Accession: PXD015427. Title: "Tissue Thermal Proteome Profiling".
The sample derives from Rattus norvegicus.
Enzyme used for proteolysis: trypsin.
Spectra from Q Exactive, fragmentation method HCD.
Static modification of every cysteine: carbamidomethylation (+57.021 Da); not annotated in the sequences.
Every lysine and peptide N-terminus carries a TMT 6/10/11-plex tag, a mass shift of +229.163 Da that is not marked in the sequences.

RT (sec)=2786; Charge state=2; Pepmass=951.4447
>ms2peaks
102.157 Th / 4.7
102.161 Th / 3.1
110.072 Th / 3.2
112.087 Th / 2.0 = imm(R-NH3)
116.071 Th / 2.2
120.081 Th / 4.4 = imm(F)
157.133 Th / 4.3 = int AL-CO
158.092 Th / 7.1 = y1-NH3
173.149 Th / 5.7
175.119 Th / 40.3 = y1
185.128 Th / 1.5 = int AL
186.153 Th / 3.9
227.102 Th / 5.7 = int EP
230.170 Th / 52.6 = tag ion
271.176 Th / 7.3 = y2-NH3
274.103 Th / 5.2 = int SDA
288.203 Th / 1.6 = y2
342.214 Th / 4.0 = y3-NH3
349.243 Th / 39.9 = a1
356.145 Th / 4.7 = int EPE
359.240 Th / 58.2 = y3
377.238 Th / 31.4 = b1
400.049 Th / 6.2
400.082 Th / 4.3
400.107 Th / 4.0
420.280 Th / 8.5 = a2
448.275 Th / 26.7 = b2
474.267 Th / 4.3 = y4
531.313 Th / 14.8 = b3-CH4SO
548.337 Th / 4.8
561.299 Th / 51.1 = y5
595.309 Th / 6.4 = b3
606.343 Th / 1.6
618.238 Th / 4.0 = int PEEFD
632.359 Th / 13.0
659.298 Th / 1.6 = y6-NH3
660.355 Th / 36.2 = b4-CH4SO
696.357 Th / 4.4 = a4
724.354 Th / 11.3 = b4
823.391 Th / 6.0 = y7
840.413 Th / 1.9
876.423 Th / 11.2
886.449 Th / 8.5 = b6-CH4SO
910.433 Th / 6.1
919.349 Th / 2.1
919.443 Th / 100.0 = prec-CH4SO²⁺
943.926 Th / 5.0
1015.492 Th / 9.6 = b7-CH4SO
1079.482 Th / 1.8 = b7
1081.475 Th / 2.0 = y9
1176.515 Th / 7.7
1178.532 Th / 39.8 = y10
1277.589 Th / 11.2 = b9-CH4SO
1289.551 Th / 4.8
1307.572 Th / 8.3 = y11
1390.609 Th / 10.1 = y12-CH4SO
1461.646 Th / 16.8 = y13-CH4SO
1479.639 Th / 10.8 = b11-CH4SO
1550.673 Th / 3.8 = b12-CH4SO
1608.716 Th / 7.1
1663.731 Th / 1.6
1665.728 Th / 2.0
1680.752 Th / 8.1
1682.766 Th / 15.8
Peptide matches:
1) FAM[Oxidation]EPEEFDSDALR, probability 0.99
Monoisotopic mass: 1900.8716 Da
Precursor error: +1.7 ppm
Taxon: Rattus norvegicus
Precursor neutral mass: 1900.875 Da
Order not shown by the fragments: F8-D9